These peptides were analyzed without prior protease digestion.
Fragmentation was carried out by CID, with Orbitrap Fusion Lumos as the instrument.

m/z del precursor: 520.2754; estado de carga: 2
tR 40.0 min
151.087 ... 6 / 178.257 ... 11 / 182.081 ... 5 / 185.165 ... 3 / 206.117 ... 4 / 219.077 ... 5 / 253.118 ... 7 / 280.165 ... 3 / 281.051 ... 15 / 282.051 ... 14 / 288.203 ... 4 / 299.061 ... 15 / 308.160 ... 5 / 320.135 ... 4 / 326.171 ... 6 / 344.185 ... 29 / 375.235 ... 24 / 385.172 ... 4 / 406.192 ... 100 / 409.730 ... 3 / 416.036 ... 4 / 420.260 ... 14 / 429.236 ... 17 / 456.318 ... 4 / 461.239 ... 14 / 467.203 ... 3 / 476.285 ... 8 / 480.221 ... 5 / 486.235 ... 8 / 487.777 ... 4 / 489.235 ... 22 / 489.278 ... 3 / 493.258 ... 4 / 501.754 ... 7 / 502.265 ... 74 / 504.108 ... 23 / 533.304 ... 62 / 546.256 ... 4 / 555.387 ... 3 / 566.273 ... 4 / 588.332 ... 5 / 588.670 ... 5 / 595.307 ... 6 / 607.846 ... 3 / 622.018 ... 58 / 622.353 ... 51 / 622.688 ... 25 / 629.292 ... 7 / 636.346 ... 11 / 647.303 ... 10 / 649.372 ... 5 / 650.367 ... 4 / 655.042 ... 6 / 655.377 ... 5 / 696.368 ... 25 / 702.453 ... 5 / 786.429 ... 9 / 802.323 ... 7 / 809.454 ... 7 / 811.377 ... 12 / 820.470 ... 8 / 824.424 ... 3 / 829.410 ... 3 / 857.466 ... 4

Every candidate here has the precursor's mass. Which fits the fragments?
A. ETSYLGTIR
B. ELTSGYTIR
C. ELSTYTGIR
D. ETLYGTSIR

Which one? D, ETLYGTSIR. The number of matched b and y ions is 2 for A, 3 for B, 1 for C and 7 for D.

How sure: high, 99%
Matched peaks:
* 533.304 = y5
* 344.185 = b3
* 696.368 = y6
* 375.235 = y3
* 489.235 = b4-H2O
* 647.303 = b6-H2O
* 476.285 = y4
* 809.454 = y7
* 326.171 = b3-H2O
* 546.256 = b5-H2O
* 288.203 = y2